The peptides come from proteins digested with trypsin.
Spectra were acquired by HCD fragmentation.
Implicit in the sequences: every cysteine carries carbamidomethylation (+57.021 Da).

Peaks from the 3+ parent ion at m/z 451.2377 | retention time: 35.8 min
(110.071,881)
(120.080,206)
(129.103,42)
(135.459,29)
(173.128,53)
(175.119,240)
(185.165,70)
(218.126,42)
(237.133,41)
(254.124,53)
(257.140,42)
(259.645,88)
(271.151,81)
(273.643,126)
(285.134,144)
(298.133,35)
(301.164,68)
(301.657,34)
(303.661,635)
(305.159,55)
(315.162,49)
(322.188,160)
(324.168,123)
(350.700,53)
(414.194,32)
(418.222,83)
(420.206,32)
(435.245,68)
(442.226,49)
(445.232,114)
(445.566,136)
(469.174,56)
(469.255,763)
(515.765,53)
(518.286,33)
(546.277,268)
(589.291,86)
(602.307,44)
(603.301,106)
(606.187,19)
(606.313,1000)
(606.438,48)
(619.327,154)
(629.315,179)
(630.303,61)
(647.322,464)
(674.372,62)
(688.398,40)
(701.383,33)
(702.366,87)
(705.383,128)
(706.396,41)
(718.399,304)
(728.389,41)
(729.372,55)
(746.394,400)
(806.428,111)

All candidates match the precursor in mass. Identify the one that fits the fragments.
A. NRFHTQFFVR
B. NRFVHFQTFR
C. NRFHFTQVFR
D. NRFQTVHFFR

NRFQTVHFFR, choice D. How many b and y ions match? 5 for A, 7 for B, 7 for C and 18 for D.

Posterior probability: 0.99
Identified fragments: 110.07 H immonium, 120.08 F immonium, 175.12 y1, 237.13 internal VH, 254.12 b2-NH3, 257.14 internal HF-CO, 271.15 b2, 273.64 b4(2+), 285.13 internal HF, 303.66 y4(2+), 305.16 y2-NH3, 315.16 b5-H2O(2+), 322.19 y2, 324.17 b5(2+), 418.22 b3, 442.23 b7(2+), 445.23 precursor-H2O(3+), 445.57 precursor-NH3(3+), 469.26 y3, 515.77 b8(2+), 518.29 a4, 546.28 b4, 589.29 b9(2+), 606.31 y4, 619.33 y9(2+), 629.32 b5-H2O, 630.30 b5-NH3, 647.32 b5, 705.38 y5, 718.40 a6, 728.39 b6-H2O, 729.37 b6-NH3, 746.39 b6, 806.43 y6